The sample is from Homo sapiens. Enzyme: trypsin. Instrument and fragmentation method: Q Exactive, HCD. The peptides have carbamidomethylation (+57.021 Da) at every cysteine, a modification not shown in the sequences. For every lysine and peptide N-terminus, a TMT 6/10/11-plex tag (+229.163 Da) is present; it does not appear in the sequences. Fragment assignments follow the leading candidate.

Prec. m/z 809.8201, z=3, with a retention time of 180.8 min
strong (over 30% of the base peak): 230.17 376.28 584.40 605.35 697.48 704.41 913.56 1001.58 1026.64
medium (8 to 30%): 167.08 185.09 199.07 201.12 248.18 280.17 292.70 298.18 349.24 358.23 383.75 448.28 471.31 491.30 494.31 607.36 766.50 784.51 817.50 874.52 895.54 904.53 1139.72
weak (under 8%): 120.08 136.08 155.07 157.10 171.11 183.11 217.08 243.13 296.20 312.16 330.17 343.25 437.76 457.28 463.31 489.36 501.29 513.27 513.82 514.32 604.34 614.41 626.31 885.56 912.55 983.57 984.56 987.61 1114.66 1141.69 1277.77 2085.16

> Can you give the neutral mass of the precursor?
Result 2426.438 Da; calc: (m/z − 1.00728) × 3.

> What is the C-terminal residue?
Lysine, symbol K.

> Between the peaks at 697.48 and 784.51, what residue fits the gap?
Between the peaks lies a gap of 87.03, matching serine (S), for which the residue mass is 87.03.

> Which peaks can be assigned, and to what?
mz,ion
157.10,PS-CO internal
167.08,PS-H2O internal
183.11,IS-H2O internal
185.09,PS internal
199.07,SE-H2O internal
201.12,IS internal
217.08,SE internal
230.17,intact tag
243.13,EI internal
280.17,SLP-H2O internal
298.18,SLP internal
312.16,ISE-H2O internal
330.17,ISE internal
358.23,b1
376.28,y1
471.31,b2
491.30,y2
501.29,y7 2+
584.40,b3
605.35,y3
626.31,PSIVND internal
697.48,b4
704.41,y4
766.50,b5-H2O
784.51,b5
817.50,y5
885.56,a6
895.54,b6-H2O
904.53,y6
913.56,b6
983.57,y7-H2O
984.56,y7-NH3
1001.58,y7
1026.64,b7
1114.66,y8
1139.72,b8

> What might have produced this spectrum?
QIIISEIISSLPSIVNDK (99%)

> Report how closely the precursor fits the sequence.
Theoretical m/z 809.8207; mass error -0.7 ppm.

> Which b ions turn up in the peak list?
b1, b2, b3, b4, b5, b6, b7 and b8.

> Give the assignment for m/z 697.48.
You are looking at b4 at m/z 697.48, which corresponds to the first 4 residues (QIII), charge 1+.